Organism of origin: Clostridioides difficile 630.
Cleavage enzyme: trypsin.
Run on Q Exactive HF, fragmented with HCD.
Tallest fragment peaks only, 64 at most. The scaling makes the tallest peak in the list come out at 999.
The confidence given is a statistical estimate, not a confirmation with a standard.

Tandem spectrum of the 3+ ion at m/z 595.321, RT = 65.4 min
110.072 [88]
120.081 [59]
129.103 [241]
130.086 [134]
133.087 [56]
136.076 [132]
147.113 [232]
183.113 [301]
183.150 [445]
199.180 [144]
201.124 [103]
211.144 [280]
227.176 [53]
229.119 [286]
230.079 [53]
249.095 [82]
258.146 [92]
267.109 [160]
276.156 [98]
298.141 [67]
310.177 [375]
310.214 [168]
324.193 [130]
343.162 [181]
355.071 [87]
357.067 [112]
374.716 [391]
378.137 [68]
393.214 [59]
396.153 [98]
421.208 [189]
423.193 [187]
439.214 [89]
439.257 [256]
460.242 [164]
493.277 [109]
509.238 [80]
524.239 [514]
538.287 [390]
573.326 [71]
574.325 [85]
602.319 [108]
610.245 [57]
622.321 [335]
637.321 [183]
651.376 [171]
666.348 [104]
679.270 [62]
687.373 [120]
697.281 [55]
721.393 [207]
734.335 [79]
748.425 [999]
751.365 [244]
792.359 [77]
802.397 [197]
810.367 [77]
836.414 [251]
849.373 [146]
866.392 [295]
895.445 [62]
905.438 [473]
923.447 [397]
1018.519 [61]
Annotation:
| m/z | ion |
|---|---|
| 147.113 | y1 +K |
| 310.177 | y2 +Y |
| 439.214 | y3 +E |
| 538.287 | y4 +V |
| 651.376 | y5 +I |
| 748.425 | y6 +P |
| 374.716 | y6^2+ |
| 227.176 | b2 +II |
| 493.277 | b4 +EH |
| 622.321 | b5 +E |
| 721.393 | b6 +V |
| 836.414 | b7 +D |
| 923.447 | b8 +S |
| 129.103 | y1-H2O |
| 130.086 | y1-NH3 |
| 421.208 | y3-H2O |
| 905.438 | b8-H2O |
| 1018.519 | b9-H2O |
| 199.180 | a2 |
| 183.113 | int. SI-H2O |
| 183.150 | int. IP-CO |
| 201.124 | int. SI |
| 211.144 | int. IP |
| 229.119 | int. EV |
| 267.109 | int. EH |
| 310.214 | int. PIV |
| 396.153 | int. EHE |
| 439.257 | int. PIVE |
| 509.238 | int. IEHE |
| 602.319 | int. PIVEY |
| 110.072 | imm H |
| 136.076 | imm Y |
Top hit: IIEHEVDSIPIVEYK
Probability: 0.99
PTMs: none
Molecular formula: C82H130N18O26
Cleavages seen: 12 of 14
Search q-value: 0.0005
Source protein: Transcriptional repressor ccpn (CD630_24120, Q181Z7)
Position in protein: 170-184
Residues whose order the peaks leave open: E3-H4